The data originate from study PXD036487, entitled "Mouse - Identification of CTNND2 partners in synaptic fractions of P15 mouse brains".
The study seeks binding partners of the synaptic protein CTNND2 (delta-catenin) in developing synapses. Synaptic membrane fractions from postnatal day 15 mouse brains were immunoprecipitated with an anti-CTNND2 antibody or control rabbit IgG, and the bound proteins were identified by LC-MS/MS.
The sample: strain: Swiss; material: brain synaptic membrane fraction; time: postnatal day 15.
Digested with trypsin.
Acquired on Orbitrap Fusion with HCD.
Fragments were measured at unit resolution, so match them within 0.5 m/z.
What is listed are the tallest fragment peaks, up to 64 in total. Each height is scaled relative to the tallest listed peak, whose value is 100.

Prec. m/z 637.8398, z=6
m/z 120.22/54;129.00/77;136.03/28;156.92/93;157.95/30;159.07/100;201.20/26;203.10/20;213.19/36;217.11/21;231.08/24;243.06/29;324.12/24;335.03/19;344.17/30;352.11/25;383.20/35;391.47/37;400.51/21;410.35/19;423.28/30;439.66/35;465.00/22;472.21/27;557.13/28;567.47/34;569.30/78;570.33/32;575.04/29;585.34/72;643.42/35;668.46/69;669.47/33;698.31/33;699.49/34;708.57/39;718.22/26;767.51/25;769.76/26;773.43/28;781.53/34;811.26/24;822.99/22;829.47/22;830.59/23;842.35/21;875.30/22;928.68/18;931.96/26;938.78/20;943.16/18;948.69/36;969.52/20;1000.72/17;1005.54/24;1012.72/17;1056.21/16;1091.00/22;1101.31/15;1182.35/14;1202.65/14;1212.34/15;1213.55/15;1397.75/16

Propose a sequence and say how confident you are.
KIETLLTEWNKNPDMLFTIHPVDGTFLVWHVK
How sure: secure, 99%
Other contenders: none

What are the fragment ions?
383.20 y3, 569.30 y4, 668.46 y5, 781.53 y6, 1397.75 y12, 699.49 y12^2, 948.69 y16^2, 1005.54 y17^2, 822.99 y21^3, 472.21 b4, 585.34 b5, 698.31 b6, 400.51 b7^2, 1213.55 b20^2, 931.96 b24^3, 129.00 y1-H2O, 391.47 y6^2 or b7-H2O^2, 465.00 b8^2 or y7^2, 120.22 imm F, 159.07 imm W, 570.33 y4 13C, 669.47 y5 13C

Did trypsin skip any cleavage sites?
The enzyme failed to cut after K1 and K11, giving a count of 2.

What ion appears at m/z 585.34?
m/z 585.34 is assigned as b5, that is, the first 5 residues (KIETL), charge 1+.

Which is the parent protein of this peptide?
DmX-like protein 2 (Dmxl2, Q8BPN8), residues 494 to 525.